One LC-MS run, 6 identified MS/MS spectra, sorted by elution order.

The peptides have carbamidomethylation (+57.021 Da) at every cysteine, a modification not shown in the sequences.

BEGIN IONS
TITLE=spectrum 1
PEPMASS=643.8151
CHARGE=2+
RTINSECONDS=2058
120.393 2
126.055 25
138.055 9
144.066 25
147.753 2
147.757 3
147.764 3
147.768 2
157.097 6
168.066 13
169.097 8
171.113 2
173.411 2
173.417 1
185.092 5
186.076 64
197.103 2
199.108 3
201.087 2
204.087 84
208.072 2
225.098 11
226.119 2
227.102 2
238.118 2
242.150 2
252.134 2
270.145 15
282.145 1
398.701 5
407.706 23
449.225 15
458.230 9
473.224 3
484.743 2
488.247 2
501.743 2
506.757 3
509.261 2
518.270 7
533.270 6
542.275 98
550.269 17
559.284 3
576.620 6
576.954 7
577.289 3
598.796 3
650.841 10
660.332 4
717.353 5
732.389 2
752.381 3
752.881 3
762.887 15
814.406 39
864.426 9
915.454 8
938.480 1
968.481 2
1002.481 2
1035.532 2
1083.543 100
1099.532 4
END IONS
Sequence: APTPGTASREP with O-linked sugar of composition HexNAc1 (+203.079 Da); the site is not settled
Match probability: 0.90
Competing matches: nothing close
Measured neutral mass: 1285.616 Da
Annotated peaks: 138.055 = HexNAc fragment oxonium, 144.066 = HexNAc fragment oxonium, 168.066 = HexNAc-2H2O oxonium, 169.097 = b2+, 171.113 = int PT-CO, 186.076 = HexNAc-H2O oxonium, 199.108 = int PT, 204.087 = HexNAc oxonium, 227.102 = y2-H2O+, 242.150 = a3+, 252.134 = b3-H2O+, 270.145 = b3+, 398.701 = y8-H2O++, 407.706 = y8++, 449.225 = y9-H2O++, 458.230 = y9++, 484.743 = b10++, 488.247 = y4+, 506.757 = y10++, 542.275 = Y0++, 559.284 = y5+, 660.332 = y6+, 717.353 = y7+, 814.406 = y8+, 915.454 = y9+, 968.481 = b10+, 1083.543 = Y0+

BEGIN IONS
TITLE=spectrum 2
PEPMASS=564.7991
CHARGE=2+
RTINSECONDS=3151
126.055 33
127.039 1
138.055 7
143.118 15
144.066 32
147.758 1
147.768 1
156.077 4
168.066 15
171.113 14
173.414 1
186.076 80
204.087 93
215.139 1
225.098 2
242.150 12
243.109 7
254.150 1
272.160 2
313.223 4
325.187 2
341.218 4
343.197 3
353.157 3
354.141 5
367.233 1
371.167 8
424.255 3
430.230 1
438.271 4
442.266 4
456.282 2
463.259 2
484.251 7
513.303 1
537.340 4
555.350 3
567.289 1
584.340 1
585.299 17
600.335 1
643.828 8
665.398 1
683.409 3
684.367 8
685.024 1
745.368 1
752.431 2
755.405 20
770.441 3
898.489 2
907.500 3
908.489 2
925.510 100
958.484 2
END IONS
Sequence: AVAVTLQSH and O-linked sugar of composition HexNAc1 (+203.079 Da), position not fixed by the fragments
Match probability: 0.90
Competing matches: nothing close
Measured neutral mass: 1127.584 Da
Annotated peaks: 138.055 = HexNAc fragment oxonium, 143.118 = a2+, 144.066 = HexNAc fragment oxonium, 156.077 = y1+, 168.066 = HexNAc-2H2O oxonium, 171.113 = b2+, 186.076 = HexNAc-H2O oxonium, 204.087 = HexNAc oxonium, 215.139 = int TL, 225.098 = y2-H2O+, 242.150 = b3+, 243.109 = y2+, 254.150 = int AVT-H2O, 272.160 = int AVT, 313.223 = a4+, 325.187 = int TLQ-H2O, 341.218 = b4+, 343.197 = int TLQ, 353.157 = y3-H2O+, 354.141 = y3-NH3+, 371.167 = y3+, 424.255 = b5-H2O+, 430.230 = int TLQS, 442.266 = b5+, 463.259 = Y0++, 484.251 = y4+, 537.340 = b6-H2O+, 555.350 = b6+, 567.289 = y5-H2O+, 585.299 = y5+, 665.398 = b7-H2O+, 683.409 = b7+, 684.367 = y6+, 752.431 = b8-H2O+, 755.405 = y7+, 770.441 = b8+, 925.510 = Y0+

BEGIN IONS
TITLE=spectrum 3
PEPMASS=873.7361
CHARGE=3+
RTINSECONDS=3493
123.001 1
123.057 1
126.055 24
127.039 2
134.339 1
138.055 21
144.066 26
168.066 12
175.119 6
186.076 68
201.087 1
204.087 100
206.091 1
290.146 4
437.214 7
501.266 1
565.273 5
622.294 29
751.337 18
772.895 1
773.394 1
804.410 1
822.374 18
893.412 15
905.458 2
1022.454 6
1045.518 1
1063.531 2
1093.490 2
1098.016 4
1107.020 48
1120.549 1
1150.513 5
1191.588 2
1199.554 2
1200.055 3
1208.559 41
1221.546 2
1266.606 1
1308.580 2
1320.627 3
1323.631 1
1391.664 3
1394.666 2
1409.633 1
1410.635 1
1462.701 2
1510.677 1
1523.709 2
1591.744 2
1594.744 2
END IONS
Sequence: KAEATTTTTSAGAEAAEGQFDR with O-linked sugar of composition HexNAc2 (+406.159 Da) (unlocalised)
Match probability: 0.90
Competing matches: nothing close
Measured neutral mass: 2618.186 Da
Annotated peaks: 138.055 = HexNAc fragment oxonium, 144.066 = HexNAc fragment oxonium, 168.066 = HexNAc-2H2O oxonium, 175.119 = y1+, 186.076 = HexNAc-H2O oxonium, 201.087 = int AE, 204.087 = HexNAc oxonium, 290.146 = y2+, 437.214 = y3+, 501.266 = b5+, 565.273 = y4+, 622.294 = y5+, 751.337 = y6+, 804.410 = b8+, 822.374 = y7+, 893.412 = y8+, 905.458 = b9+, 1022.454 = y9+, 1045.518 = b11-H2O+, 1063.531 = b11+, 1093.490 = y10+, 1107.020 = Y0++, 1120.549 = b12+, 1150.513 = y11+, 1191.588 = b13+, 1208.559 = Y1++, 1221.546 = y12+, 1308.580 = y13+, 1320.627 = b14+, 1391.664 = b15+, 1409.633 = y14+, 1410.635 = y14+ isotope, 1462.701 = b16+, 1510.677 = y15+, 1591.744 = b17+

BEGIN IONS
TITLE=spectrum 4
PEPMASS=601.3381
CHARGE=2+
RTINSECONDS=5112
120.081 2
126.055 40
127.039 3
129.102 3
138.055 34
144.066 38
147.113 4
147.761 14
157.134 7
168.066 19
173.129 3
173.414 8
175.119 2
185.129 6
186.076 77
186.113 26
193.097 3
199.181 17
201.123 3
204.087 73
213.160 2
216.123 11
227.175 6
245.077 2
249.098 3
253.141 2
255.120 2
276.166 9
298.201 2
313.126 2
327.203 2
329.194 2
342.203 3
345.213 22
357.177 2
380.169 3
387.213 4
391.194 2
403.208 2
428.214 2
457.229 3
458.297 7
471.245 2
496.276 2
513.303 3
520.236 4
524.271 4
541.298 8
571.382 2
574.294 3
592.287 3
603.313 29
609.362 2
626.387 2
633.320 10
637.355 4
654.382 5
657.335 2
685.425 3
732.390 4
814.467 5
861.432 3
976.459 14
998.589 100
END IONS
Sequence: ALENLLPT[Glycan:O-HexNAc1]K
Match probability: 0.90
Competing matches: nothing close
Mods: O-linked sugar of composition HexNAc1 on T8
Molecular formula: C53H92N12O19
Theoretical neutral mass: 1200.6602 Da
Error: +1.2 ppm
Share of listed intensity explained: 66%
Measured neutral mass: 1200.662 Da
Annotated peaks: 129.102 = y1-H2O+, 138.055 = HexNAc fragment oxonium, 144.066 = HexNAc fragment oxonium, 147.113 = y1+, 157.134 = a2+, 168.066 = HexNAc-2H2O oxonium, 185.129 = b2+, 186.076 = HexNAc-H2O oxonium, 199.181 = int LL-CO, 204.087 = HexNAc oxonium, 227.175 = int LL, 327.203 = y3-H2O+, 345.213 = y3+, 357.177 = int LEN, 428.214 = b4+, 458.297 = y4+, 513.303 = a5+, 524.271 = b5-NH3+, 541.298 = b5+, 571.382 = y5+, 626.387 = a6+, 637.355 = b6-NH3+, 654.382 = b6+, 685.425 = y6+, 814.467 = y7+, 998.589 = Y0+

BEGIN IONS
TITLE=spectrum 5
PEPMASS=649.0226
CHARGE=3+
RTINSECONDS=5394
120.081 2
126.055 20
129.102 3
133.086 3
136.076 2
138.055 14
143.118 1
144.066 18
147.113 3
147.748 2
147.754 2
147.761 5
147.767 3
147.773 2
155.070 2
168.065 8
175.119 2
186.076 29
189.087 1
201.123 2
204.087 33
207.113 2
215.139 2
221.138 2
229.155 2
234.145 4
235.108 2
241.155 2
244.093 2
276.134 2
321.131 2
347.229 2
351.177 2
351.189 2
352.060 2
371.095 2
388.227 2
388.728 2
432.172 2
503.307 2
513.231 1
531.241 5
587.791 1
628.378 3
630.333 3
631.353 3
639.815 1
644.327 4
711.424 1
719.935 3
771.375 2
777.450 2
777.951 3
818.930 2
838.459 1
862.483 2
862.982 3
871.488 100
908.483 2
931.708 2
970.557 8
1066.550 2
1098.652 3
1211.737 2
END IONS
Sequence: STDQVIKPVNLEALSK and O-linked sugar of composition HexNAc1 (+203.079 Da), position not fixed by the fragments
Match probability: 0.90
Competing matches: nothing close
Measured neutral mass: 1944.046 Da
Annotated peaks: 129.102 = y1-H2O+, 138.055 = HexNAc fragment oxonium, 144.066 = HexNAc fragment oxonium, 147.113 = y1+, 168.065 = HexNAc-2H2O oxonium, 186.076 = HexNAc-H2O oxonium, 189.087 = b2+, 201.123 = y4-NH3++, 204.087 = HexNAc oxonium, 234.145 = y2+, 244.093 = int DQ, 347.229 = y3+, 432.172 = b4+, 513.231 = b5-H2O+, 531.241 = b5+, 644.327 = b6+, 711.424 = y13-NH3++, 719.935 = y13++, 777.450 = y14++, 777.951 = y14++ isotope, 871.488 = Y0++, 970.557 = y9+, 1098.652 = y10+, 1211.737 = y11+

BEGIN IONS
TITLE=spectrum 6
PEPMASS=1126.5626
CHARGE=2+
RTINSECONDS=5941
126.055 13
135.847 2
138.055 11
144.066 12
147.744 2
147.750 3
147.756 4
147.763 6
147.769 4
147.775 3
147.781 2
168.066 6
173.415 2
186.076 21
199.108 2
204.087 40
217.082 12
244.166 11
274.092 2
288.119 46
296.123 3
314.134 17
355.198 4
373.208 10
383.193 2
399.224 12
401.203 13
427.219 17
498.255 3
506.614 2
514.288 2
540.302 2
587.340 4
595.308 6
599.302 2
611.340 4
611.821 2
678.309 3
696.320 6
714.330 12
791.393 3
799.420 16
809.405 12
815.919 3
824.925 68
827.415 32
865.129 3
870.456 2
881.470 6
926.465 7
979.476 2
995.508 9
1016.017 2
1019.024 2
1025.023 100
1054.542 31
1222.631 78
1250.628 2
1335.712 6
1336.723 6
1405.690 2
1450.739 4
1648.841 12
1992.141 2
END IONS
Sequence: SEALPTDLPAPSAPDLTEPK and O-linked sugar of composition HexNAc1 (+203.079 Da), position not fixed by the fragments
Match probability: 0.90
Competing matches: nothing close
Measured neutral mass: 2251.111 Da
Annotated peaks: 138.055 = HexNAc fragment oxonium, 144.066 = HexNAc fragment oxonium, 168.066 = HexNAc-2H2O oxonium, 186.076 = HexNAc-H2O oxonium, 199.108 = int PT, 204.087 = HexNAc oxonium, 217.082 = b2+, 244.166 = y2+, 288.119 = b3+, 296.123 = int PTD-H2O, 314.134 = int PTD, 355.198 = y3-H2O+, 373.208 = y3+, 383.193 = b4-H2O+, 401.203 = b4+, 427.219 = int LPTD, 498.255 = b5+, 587.340 = y5+, 595.308 = int PTDLPA, 599.302 = b6+, 611.821 = y12++, 696.320 = b7-H2O+, 714.330 = b7+, 799.420 = y7+, 809.405 = b8-H2O+, 815.919 = y16-H2O++, 824.925 = y16++, 827.415 = b8+, 870.456 = y8+, 881.470 = y17++, 995.508 = b10+, 1025.023 = Y0++, 1054.542 = y10+, 1222.631 = y12+, 1250.628 = b13+, 1335.712 = y13+, 1336.723 = y13+ isotope, 1450.739 = y14+, 1648.841 = y16+

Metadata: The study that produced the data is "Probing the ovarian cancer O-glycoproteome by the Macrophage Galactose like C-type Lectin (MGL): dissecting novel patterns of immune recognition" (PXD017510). The sample is from Homo sapiens. Sample conditions: strain: SKOV-3; material: total cell lysate; genotype: COSMC knockout (SimpleCell); medium: McCoy's 5a with 10% fetal calf serum; health: ovarian cancer; extract: VVA lectin weak affinity chromatography Tn-glycopeptide enrichment. The protease here was trypsin. For these measurements the instrument was Orbitrap Fusion and fragmentation was done by HCD.